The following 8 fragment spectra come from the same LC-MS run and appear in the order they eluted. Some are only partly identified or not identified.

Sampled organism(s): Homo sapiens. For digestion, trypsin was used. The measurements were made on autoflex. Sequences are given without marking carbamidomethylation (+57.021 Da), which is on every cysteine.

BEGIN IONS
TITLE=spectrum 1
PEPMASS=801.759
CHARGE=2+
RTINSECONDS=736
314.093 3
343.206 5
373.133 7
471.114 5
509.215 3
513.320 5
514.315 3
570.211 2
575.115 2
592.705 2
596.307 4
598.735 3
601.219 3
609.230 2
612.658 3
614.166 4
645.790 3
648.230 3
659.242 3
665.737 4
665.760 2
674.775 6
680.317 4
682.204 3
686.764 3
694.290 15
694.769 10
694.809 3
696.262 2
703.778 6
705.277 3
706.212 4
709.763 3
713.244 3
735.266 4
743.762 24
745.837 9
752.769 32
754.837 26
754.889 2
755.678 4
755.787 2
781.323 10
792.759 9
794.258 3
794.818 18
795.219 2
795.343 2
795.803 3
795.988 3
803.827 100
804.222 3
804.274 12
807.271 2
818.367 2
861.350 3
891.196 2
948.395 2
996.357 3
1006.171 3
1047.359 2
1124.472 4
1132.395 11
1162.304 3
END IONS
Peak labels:
343.206: y3
373.133: b4-H3PO4
471.114: b4
596.307: y6-H3PO4
601.219: y11-H3PO4++
665.737: y12-H3PO4++
694.290: y6
706.212: y12-NH3++
752.769: precursor-H3PO4++
781.323: y7
792.759: precursor-H2O++
1132.395: y10
Rank 1: SSES[Phospho]PS[Phospho]SSPSS[Phospho]PAR
Probability correct: 0.30
Runners-up: SSES[Phospho]PSS[Phospho]SPSS[Phospho]PAR [0.20]
These differ only in where the modification sits.

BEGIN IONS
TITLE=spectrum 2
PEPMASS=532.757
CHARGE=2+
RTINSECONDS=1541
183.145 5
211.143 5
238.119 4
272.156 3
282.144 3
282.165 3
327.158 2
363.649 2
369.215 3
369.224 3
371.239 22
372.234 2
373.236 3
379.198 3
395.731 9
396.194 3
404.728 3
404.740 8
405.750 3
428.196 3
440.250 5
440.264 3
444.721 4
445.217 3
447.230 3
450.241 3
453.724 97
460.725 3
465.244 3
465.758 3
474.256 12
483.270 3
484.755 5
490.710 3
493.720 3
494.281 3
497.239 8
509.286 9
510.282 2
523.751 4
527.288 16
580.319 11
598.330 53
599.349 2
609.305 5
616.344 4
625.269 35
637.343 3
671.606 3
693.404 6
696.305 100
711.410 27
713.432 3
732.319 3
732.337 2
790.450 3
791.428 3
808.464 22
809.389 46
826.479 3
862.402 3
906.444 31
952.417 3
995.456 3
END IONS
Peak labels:
211.143: int. PL
238.119: b3-H2O
369.215: b4
371.239: y3
396.194: y7-H2O++
404.740: y8-H3PO4++
440.250: b5
440.264: y4-H2O
444.721: y8-H2O++
453.724: y8++
497.239: y9++
523.751: precursor-H2O++
527.288: y5-H3PO4
598.330: y6-H3PO4
625.269: y5
696.305: y6
711.410: y7-H3PO4
808.464: y8-H3PO4
809.389: y7
906.444: y8
Rank 1: ASPLAS[Phospho]SPVR
Probability correct: 0.70
Runners-up: ASPLASS[Phospho]PVR [0.25]
These differ only in where the modification sits.

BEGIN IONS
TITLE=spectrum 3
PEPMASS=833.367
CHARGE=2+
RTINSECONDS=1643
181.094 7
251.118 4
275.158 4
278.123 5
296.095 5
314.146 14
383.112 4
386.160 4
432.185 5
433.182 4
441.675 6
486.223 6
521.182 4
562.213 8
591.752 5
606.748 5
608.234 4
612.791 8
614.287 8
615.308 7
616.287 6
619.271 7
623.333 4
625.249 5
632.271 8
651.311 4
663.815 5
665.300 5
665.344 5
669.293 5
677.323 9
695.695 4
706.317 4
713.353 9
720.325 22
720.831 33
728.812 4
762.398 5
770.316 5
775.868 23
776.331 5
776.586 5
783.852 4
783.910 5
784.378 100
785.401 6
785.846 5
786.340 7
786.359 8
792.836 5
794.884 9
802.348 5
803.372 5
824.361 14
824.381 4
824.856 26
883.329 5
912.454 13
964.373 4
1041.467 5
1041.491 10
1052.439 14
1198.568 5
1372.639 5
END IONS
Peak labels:
296.095: b2
314.146: y3
441.675: b7++
486.223: y5
614.287: y6
625.249: b5
632.271: b11-H2O++
713.353: y7
720.325: b13++
720.831: b13++ M+1
784.378: precursor-H3PO4++
824.361: precursor-H2O++
824.856: precursor-NH3++
912.454: y9
1041.491: y10
1052.439: b9
Rank 1: KS[Phospho]PTMEQAVQTASAH
Probability correct: 0.95
Runners-up: KSPT[Phospho]MEQAVQTASAH [0.05]
These differ only in where the modification sits.

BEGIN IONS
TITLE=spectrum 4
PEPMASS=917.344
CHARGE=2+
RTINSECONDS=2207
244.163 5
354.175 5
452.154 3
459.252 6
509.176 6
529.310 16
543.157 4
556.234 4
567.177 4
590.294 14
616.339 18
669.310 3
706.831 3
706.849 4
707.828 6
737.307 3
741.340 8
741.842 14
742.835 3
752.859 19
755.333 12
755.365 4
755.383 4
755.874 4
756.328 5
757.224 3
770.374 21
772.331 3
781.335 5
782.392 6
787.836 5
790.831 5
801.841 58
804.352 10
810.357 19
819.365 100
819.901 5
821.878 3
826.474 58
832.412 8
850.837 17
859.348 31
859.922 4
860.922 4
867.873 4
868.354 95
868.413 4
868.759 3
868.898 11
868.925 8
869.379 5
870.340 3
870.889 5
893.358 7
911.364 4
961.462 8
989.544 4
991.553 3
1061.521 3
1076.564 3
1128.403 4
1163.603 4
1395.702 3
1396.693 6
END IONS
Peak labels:
244.163: y2
452.154: b4-H3PO4
459.252: y4
509.176: b5-H3PO4
590.294: y5
706.831: y12++
741.340: y13-H3PO4++
781.335: y13-H2O++
832.412: y7
868.354: precursor-H3PO4++
961.462: y8
Rank 1: S[Phospho]SS[Phospho]KGS[Phospho]VEEIMSQPK
Probability correct: 0.65
Runners-up: S[Phospho]S[Phospho]SKGS[Phospho]VEEIMSQPK [0.15]
These differ only in where the modification sits.

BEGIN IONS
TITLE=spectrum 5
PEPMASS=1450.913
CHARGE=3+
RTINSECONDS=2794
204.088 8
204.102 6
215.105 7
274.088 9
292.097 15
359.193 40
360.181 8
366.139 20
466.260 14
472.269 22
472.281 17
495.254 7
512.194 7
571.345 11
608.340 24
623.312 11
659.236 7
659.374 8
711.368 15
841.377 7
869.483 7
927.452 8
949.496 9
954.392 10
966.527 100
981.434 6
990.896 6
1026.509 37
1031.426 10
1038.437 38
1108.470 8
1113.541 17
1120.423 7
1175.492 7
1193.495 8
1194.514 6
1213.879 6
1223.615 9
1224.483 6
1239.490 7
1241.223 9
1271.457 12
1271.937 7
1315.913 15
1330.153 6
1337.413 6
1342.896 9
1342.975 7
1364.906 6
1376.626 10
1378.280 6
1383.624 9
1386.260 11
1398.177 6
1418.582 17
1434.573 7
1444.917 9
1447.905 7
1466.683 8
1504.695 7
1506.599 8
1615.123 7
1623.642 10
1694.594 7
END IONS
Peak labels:
359.193: y3
466.260: b5
472.281: y4
495.254: int. PPNSV
571.345: y5
608.340: int. PPNSVL
711.368: b8
869.483: y8
927.452: b10
949.496: y9-NH3
954.392: y17++
966.527: y9
1026.509: b11
1038.437: y19++
1113.541: b12
1120.423: y20-NH3++
1193.495: y21++
1223.615: y11
1444.917: precursor-H2O+++
Rank 1: APTPVSASSEVSPES[Phospho]QEDSET[Phospho]PAEEDSGS[Phospho]EQPPNSVLPDK
Probability correct: 0.25
Runners-up: APTPVSASSEVSPESQEDSET[Phospho]PAEEDS[Phospho]GS[Phospho]EQPPNSVLPDK [0.15]; APTPVSASSEVSPES[Phospho]QEDS[Phospho]ETPAEEDS[Phospho]GSEQPPNSVLPDK [0.15]; APTPVSASSEVSPES[Phospho]QEDSET[Phospho]PAEEDS[Phospho]GSEQPPNSVLPDK [0.10]
These differ only in where the modification sits.

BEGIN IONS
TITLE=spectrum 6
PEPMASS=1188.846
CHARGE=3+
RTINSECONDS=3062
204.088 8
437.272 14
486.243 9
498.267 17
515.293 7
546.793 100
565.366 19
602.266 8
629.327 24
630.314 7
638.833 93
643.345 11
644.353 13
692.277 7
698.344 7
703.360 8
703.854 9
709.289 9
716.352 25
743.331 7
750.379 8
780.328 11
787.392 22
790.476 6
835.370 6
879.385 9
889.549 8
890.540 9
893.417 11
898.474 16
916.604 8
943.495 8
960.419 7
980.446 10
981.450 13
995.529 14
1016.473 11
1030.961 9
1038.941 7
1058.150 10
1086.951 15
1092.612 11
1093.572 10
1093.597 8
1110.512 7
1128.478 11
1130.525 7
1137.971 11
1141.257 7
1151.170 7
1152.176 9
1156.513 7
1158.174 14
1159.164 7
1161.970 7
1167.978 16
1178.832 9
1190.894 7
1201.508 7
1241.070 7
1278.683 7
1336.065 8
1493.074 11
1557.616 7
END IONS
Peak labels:
709.289: y6
780.328: y7
893.417: y8
1241.070: y21++
Rank 1: KASCTSSSSSTNYSIQNTPS[Phospho]KN[Deamidated]IFIAGCSEEK
Probability correct: 0.15
Runners-up: KASCTSSSSSTNYSIQN[Deamidated]TPS[Phospho]KNIFIAGCSEEK [0.10]; KASCTSSSSSTN[Deamidated]YSIQNTPS[Phospho]KNIFIAGCSEEK [0.05]

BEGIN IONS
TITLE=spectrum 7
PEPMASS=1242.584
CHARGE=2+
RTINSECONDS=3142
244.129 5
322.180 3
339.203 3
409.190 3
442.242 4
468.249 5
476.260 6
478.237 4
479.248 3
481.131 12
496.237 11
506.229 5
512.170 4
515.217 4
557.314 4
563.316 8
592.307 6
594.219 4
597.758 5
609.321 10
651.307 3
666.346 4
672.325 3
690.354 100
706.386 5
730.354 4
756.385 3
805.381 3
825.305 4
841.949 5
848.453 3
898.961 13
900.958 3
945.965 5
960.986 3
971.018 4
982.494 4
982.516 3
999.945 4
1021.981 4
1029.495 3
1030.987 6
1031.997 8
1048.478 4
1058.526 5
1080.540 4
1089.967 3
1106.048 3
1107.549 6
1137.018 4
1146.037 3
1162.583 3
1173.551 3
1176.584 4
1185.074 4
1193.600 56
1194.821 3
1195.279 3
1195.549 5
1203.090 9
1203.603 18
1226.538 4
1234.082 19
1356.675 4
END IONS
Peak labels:
442.242: int. PTSR
690.354: y6
756.385: y13++
805.381: y7
898.961: y16++
1021.981: y18-H2O++
1030.987: y18++
1185.074: y22-H2O++
1193.600: precursor-H3PO4++
1226.538: b12
1234.082: precursor-NH3++
Rank 1: PGPTAPS[Phospho]PTSRPPWAVDPAFAER
Probability correct: 0.50

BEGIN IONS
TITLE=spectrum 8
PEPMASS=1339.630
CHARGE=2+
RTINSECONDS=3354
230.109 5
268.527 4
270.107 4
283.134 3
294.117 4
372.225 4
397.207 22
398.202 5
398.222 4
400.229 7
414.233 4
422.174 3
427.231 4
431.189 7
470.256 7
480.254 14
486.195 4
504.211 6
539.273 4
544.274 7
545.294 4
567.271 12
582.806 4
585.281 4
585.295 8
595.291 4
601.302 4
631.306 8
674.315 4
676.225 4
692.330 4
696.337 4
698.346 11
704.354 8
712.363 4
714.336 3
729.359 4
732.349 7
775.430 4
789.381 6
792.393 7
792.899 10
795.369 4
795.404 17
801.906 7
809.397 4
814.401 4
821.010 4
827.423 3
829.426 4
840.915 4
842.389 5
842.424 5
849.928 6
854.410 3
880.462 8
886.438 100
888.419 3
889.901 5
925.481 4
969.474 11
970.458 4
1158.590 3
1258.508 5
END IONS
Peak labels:
397.207: int. PIAD
431.189: int. ADFP
470.256: b5
480.254: y4
544.274: int. PIADF
567.271: b6-H2O
585.281: b6
674.315: y6-H2O
692.330: y6
704.354: a7
714.336: b7-H2O
732.349: b7
789.381: y7
792.393: y15-H3PO4++
792.899: y15-H3PO4++ M+1
840.915: y16-H3PO4++
886.438: y8
889.901: y16++
969.474: y9-H3PO4
Rank 1: TSPIADFPAPPPYSAVT[Phospho]PPPDAFSR
Probability correct: 0.70
Runners-up: TSPIADFPAPPPYS[Phospho]AVTPPPDAFSR [0.20]
These differ only in where the modification sits.